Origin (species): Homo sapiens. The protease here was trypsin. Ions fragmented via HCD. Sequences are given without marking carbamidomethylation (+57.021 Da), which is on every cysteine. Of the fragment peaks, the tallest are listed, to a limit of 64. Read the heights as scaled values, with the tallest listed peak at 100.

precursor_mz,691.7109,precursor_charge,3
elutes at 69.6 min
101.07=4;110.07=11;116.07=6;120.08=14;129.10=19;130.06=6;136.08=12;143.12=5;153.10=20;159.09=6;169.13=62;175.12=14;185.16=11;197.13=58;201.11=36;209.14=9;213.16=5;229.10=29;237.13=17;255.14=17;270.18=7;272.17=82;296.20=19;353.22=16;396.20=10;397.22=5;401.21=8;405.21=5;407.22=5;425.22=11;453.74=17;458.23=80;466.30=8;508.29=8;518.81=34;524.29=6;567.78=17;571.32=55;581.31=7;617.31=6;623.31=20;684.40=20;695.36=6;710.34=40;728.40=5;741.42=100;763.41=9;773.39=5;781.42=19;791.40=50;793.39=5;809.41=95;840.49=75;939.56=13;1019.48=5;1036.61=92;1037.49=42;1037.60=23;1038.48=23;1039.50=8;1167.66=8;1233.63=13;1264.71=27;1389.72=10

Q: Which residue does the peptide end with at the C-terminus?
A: Arginine (R).

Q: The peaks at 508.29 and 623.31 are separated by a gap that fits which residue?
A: They sit 115.02 apart, and that matches aspartate (D) (residue mass 115.03).

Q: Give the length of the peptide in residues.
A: Length: 20 residues.

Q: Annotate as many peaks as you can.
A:
mz,ion
175.12,y1
272.17,y2
401.21,y3
458.23,y4
571.32,y5
684.40,y6
741.42,y7
840.49,y8
939.56,y9
1036.61,y10
518.81,y10^2
1167.66,y11
1264.71,y12
237.13,b2
508.29,b5
623.31,b6
710.34,b7
809.41,b8
405.21,b8^2
453.74,b9^2
567.78,b11^2
1233.63,b12
617.31,b12^2
1389.72,b14
695.36,b14^2
255.14,y2-NH3
791.40,b8-H2O
396.20,b8-H2O^2
209.14,a2
781.42,a8
169.13,VP-CO internal
197.13,VP internal
201.11,PM-CO internal
229.10,PM internal
270.18,VGI internal
296.20,PVV internal
353.22,PVVG internal
425.22,VPMP internal
466.30,PVVGI internal
524.29,PMPVV internal
581.31,PMPVVG internal
110.07,immonium H

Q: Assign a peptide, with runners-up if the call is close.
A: HVGTLDSVPMPVVGILGEPR
Probability: 0.99

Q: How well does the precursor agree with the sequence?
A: theoretical_mz=691.7102; error=+1.0 ppm.

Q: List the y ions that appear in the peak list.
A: y1, y2, y3, y4, y5, y6, y7, y8, y9, y10, y11 and y12.